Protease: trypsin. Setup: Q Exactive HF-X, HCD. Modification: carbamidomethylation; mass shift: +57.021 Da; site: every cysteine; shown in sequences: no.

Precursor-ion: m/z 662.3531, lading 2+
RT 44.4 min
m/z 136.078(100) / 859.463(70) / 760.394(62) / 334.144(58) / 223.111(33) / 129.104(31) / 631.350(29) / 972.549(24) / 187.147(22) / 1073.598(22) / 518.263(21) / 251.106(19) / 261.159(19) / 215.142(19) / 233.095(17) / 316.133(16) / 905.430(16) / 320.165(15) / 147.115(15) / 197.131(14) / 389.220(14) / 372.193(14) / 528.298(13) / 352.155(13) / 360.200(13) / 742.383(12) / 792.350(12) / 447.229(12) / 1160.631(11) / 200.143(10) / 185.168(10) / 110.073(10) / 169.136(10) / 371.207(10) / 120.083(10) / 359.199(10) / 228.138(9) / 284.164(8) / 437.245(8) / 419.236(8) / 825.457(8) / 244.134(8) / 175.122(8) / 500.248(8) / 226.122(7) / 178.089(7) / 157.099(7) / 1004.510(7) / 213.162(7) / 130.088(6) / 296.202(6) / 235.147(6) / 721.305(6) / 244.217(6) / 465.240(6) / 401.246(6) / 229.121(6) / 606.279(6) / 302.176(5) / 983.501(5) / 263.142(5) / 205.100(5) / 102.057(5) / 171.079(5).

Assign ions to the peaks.
  147.115 y1
  261.159 y2
  389.220 y3
  518.263 y4
  631.350 y5
  760.394 y6
  859.463 y7
  972.549 y8
  1073.598 y9
  1160.631 y10
  251.106 b2
  352.155 b3
  465.240 b4
  129.104 y1-H2O
  130.088 y1-NH3
  244.134 y2-NH3
  371.207 y3-H2O
  372.193 y3-NH3
  500.248 y4-H2O
  742.383 y6-H2O
  528.298 y9-H2O^2
  233.095 b2-H2O
  334.144 b3-H2O
  447.229 b4-H2O
  223.111 a2
  437.245 a4
  185.168 int(LV-CO)
  187.147 int(TL-CO)
  197.131 int(TL-H2O)
  213.162 int(LV)
  215.142 int(TL)
  229.121 int(VE)
  284.164 int(STL-H2O)
  302.176 int(STL)
  401.246 int(STLV)
  102.057 imm. E
  136.078 imm. Y

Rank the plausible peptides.
YSTLVELEQNK
Assignment confidence: confident, 99%

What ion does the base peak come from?
The peak at m/z 136.078 belongs to imm. Y, i.e. the immonium ion of tyrosine.

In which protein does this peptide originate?
Cyclic-di-AMP phosphodiesterase (cdnD, A0A1D2KFL5, Brochothrix thermosphacta), residues 235 to 245.

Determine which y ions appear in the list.
y1, y2, y3, y4, y5, y6, y7, y8, y9 and y10.